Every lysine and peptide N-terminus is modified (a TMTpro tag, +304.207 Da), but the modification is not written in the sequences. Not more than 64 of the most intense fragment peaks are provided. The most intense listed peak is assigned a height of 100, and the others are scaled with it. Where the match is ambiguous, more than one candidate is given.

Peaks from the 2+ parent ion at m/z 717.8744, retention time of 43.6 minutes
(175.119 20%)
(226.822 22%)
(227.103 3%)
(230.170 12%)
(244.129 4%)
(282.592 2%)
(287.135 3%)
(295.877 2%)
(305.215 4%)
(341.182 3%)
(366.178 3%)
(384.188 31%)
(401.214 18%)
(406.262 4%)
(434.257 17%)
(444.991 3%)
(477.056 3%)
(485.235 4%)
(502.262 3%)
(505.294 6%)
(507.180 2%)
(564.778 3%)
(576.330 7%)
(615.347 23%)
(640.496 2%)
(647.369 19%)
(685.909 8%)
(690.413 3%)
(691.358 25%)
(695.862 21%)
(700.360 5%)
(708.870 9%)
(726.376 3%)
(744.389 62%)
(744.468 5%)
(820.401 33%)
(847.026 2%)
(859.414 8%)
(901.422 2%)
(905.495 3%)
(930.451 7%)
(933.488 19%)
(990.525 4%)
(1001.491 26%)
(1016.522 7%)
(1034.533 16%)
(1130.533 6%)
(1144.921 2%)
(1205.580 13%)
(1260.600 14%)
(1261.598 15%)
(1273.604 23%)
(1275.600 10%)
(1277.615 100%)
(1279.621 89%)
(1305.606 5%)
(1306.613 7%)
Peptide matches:
1. EAADELTPER, probability 0.99
Modified residues: only the fixed ones | Elemental formula: C54[13C]7H100N14[15N]2O23 | Calculated monoisotopic mass: 1433.7323 Da | Mass error: +1.4 ppm | Intensity explained: 47% | Bonds covered: 8 of 9 | Stretches of unproven order: P8-E9
Fragment annotation: y1 175.119 | y3 401.214 | y4 502.262 | y5 615.347 | y6 744.389 | y7 859.414 | y8 930.451 | y9 1001.491 | b1 434.257 | b2 505.294 | b3 576.330 | b4 691.358 | b5 820.401 | b6 933.488 | b7 1034.533 | y2-NH3 287.135 | y3-NH3 384.188 | y4-NH3 485.235 | y6-H2O 726.376 | b7-H2O 1016.522 | a1 406.262 | a6 905.495 | parent-H2O++ 708.870 | int(PE) 227.103 | whole tag 305.215

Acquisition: The protease used was trypsin. Data were collected on Orbitrap Fusion Lumos.